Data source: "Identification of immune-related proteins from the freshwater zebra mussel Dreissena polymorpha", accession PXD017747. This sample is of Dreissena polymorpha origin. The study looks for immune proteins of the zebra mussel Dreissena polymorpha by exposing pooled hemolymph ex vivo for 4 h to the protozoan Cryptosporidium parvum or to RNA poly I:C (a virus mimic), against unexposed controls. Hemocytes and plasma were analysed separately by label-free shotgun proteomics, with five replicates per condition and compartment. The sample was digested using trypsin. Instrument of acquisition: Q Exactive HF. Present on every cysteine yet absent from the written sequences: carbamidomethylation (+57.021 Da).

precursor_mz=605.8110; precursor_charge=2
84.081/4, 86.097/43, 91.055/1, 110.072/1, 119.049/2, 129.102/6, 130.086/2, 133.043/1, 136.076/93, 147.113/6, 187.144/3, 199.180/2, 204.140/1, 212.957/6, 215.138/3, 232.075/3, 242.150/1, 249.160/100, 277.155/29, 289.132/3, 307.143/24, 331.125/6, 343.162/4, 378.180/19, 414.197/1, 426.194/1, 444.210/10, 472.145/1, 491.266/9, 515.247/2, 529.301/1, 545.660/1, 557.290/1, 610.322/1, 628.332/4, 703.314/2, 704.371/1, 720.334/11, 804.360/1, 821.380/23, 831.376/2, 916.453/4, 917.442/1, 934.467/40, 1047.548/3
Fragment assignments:
  84.081 imm K-17
  86.097 imm L/I
  129.102 y1-18
  130.086 y1-17
  133.043 imm C(cam)
  136.076 imm Y
  147.113 y1
  187.144 internal LT-28
  215.138 internal LT
  232.075 internal AC
  249.160 a2
  277.155 b2
  289.132 y2-18
  307.143 y2
  331.125 internal TND
  343.162 internal NDL
  378.180 y3
  414.197 internal NDLA
  444.210 internal LTND
  491.266 y4
  703.314 y6-17
  720.334 y6
  804.360 y7-17
  821.380 y7
  916.453 y8-18
  917.442 y8-17
  934.467 y8
  1047.548 y9
Peptide candidates:
1. YILTNDLACK (prob. 0.99)
PTMs: only the fixed ones
Mass error: +0.9 ppm
Share of listed intensity explained: 94%
Bonds covered: 8 of 9
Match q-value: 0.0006
From protein: Sushi, von Willebrand factor type A, EGF and pentraxin domain-containing protein 1 (DPMN_153624, A0A9D4J685)
Taxon: Dreissena polymorpha
Neutral mass: 1209.607 Da
Termini: one end was not made by the enzyme